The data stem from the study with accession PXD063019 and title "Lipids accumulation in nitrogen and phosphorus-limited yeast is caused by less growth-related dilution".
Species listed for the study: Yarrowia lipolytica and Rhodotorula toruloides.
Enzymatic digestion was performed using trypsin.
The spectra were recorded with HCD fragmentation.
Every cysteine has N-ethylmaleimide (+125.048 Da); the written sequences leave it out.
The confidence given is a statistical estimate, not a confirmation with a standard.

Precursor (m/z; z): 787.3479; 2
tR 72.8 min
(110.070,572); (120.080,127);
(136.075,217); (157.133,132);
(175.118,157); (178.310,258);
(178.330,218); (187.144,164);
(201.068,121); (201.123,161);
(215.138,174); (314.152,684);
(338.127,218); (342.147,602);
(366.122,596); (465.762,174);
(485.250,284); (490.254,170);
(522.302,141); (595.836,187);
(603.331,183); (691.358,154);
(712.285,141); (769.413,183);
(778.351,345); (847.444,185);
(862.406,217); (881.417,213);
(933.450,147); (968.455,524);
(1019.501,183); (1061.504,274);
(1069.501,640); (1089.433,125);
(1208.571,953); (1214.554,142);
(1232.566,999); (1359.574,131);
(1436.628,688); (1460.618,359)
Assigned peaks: 175.118 -> y1 +R | 485.250 -> y3 +YF | 862.406 -> y6 +YVD | 933.450 -> y7 +A | 1061.504 -> y8 +Q | 1208.571 -> y9 +F | 1436.628 -> y10 +C | 366.122 -> b2 +HC | 712.285 -> b5 +FQA | 338.127 -> a2 | 110.070 -> immonium H | 120.080 -> immonium F | 136.075 -> immonium Y
Best candidate: HCFQAYVDYFR
Confidence: 0.99
Formula: C74H96N18O19S | Calculated mass: 1572.6820 Da | Precursor error: -0.5 ppm | Cleavages seen: 7 of 10 | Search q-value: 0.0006 | Observed mass: 1572.681 Da | Order not fixed by the main ion series: Y6-D8, Y9-F10